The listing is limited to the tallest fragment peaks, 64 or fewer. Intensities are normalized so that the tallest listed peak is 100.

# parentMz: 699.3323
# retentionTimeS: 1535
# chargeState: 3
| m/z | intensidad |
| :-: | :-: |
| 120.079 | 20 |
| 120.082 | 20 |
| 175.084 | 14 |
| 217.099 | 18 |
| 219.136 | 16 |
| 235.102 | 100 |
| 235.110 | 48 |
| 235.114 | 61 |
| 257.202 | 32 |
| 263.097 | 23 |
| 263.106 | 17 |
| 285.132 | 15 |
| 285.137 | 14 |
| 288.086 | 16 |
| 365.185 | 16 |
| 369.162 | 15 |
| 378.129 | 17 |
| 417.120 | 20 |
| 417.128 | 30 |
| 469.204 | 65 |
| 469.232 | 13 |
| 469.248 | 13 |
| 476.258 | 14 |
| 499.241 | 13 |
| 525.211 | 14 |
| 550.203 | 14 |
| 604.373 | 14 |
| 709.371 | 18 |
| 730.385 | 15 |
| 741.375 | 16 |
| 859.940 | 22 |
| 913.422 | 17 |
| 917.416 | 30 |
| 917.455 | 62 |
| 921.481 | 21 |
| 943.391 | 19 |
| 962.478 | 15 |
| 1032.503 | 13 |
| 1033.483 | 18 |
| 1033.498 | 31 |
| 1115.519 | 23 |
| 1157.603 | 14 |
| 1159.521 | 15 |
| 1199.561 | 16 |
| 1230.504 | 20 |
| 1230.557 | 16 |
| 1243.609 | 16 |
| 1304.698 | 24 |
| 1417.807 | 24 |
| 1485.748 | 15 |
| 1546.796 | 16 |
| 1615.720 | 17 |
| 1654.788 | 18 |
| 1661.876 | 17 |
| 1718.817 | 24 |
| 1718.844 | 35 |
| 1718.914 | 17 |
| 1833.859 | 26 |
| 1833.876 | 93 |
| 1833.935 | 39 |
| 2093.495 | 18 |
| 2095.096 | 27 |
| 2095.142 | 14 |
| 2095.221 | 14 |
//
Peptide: DFDGDEIFHVDMAKKETV, 99%
PTMs: none; Molecular formula: C92H138N22O32S; Calculated monoisotopic mass: 2094.9568 Da; Share of listed intensity explained: 37%; Bonds covered: 11 of 17; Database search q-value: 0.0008; Protein match: HLA class II histocompatibility antigen, DR alpha chain (HLA-DRA, P01903); Species: Homo sapiens; Measured neutral mass: 2094.975 Da
Marked peaks: imm. F at 120.08, y2 at 219.14, a2 at 235.11, b2 at 263.11, DGD internal at 288.09, b3 at 378.13, b4-H2O at 417.13, y4 at 476.26, FHVD internal at 499.24, b5 at 550.20, y5 at 604.37, y12++ at 709.37, y15++ at 859.94, y16++ at 917.46, y8 at 921.48, y10 at 1157.60, y11 at 1304.70, y12 at 1417.81, y13 at 1546.80, y14 at 1661.88, y15 at 1718.84, y16 at 1833.88

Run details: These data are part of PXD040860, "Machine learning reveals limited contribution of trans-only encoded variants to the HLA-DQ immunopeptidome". Sample: Homo sapiens. Digestion enzyme: none used. The instrument was TripleTOF 5600.